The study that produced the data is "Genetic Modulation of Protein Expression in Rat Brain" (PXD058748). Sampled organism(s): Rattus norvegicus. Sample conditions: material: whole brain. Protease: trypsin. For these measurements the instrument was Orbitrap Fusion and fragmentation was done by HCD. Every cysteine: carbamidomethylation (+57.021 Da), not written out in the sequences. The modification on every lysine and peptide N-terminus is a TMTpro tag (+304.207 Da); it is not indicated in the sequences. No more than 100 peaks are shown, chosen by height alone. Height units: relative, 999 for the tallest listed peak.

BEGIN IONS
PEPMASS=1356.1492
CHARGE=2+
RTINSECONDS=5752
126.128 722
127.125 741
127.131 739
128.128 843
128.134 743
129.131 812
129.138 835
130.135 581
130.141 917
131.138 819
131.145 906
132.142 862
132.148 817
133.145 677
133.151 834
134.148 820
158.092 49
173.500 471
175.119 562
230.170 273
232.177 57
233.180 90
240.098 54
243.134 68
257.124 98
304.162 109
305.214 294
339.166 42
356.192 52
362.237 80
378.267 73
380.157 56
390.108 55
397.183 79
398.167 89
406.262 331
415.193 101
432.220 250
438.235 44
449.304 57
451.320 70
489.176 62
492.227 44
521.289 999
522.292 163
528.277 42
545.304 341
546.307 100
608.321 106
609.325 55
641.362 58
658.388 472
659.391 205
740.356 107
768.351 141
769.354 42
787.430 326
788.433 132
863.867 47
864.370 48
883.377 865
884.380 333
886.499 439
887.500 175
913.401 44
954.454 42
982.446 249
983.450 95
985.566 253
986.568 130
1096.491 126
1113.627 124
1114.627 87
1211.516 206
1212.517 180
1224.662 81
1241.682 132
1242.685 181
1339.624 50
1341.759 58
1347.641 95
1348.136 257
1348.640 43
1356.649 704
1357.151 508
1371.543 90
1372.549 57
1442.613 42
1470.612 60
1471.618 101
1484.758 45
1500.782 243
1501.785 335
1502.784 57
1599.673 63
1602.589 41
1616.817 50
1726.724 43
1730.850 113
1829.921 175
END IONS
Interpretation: TDSCDVNDCVQQVVELLQER, 0.99
Mods: only the fixed ones
Precursor mass error: -0.9 ppm
Cleavages seen: 19 of 19
Measured neutral mass: 2710.284 Da
Fragment annotation: 126.128 reporter, 127.125 reporter, 127.131 reporter, 128.128 reporter, 128.134 reporter, 129.131 reporter, 129.138 reporter, 130.135 reporter, 130.141 reporter, 131.138 reporter, 131.145 reporter, 132.142 reporter, 132.148 reporter, 133.145 reporter, 133.151 reporter, 134.148 reporter, 158.092 y1-NH3, 175.119 y1, 243.134 internal EL, 257.124 internal QQ, 304.162 y2, 305.214 whole tag, 356.192 internal VQQ, 378.267 a1, 390.108 internal NDC, 406.262 b1, 415.193 y3-NH3, 432.220 y3, 489.176 internal CDVN, 521.289 b2, 522.292 b2 13C, 528.277 y4-NH3, 545.304 y4, 546.307 y4 13C, 608.321 b3, 609.325 b3 13C, 641.362 y5-NH3, 658.388 y5, 659.391 y5 13C, 740.356 a4, 768.351 b4, 769.354 b4 13C, 787.430 y6, 788.433 y6 13C, 883.377 b5, 884.380 b5 13C, 886.499 y7, 887.500 y7 13C, 954.454 a6, 982.446 b6, 983.450 b6 13C, 985.566 y8, 986.568 y8 13C, 1096.491 b7, 1113.627 y9, 1114.627 y9 13C, 1211.516 b8, 1212.517 b8 13C, 1224.662 y10-NH3, 1241.682 y10, 1242.685 y10 13C, 1347.641 precursor-NH3(2+), 1348.136 precursor-NH3(2+) 13C, 1348.640 precursor-NH3(2+) 13C2, 1371.543 b9, 1372.549 b9 13C, 1442.613 a10, 1470.612 b10, 1471.618 b10 13C, 1500.782 y12, 1501.785 y12 13C, 1502.784 y12 13C2, 1726.724 b12